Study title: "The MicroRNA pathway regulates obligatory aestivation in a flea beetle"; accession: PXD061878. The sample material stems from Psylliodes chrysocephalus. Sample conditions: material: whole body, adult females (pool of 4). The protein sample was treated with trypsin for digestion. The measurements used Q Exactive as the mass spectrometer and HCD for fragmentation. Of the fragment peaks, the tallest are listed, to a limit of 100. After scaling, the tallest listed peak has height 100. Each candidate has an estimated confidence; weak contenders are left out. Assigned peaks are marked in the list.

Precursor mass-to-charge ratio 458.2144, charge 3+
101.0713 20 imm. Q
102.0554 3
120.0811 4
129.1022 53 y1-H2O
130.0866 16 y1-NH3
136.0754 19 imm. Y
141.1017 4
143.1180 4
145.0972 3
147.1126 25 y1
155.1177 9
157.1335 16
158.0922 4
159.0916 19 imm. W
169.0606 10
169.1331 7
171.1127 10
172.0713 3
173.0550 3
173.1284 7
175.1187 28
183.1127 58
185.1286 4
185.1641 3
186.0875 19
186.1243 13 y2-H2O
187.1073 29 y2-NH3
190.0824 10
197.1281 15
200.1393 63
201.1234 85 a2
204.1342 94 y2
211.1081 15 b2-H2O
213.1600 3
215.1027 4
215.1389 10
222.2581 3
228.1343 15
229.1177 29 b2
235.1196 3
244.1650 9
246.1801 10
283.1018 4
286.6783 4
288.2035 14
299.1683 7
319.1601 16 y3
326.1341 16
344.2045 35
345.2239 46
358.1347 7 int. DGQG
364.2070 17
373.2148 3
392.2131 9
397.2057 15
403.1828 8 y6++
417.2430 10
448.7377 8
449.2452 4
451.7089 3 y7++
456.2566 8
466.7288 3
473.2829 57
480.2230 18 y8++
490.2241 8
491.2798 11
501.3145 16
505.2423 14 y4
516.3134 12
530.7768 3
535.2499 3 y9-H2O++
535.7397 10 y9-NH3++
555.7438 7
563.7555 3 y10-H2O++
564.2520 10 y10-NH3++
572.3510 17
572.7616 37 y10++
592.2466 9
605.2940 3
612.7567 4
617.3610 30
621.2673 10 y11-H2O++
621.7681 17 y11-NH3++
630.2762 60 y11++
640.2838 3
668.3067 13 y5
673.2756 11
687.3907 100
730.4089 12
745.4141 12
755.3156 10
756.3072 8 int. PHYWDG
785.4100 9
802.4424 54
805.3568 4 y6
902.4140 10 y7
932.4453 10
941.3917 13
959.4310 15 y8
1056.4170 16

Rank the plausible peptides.
1) LDGQGPHYWDGK | near certain, 99%

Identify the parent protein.
endo-polygalacturonase (PSYICH_LOCUS1998, A0A9P0CI89), residues 108 to 119; the same sequence is also encoded elsewhere (other genes: 3).

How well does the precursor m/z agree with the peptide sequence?
Referenced to the computed m/z of 458.2142, the error is +0.4 ppm.

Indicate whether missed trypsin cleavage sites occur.
There are none.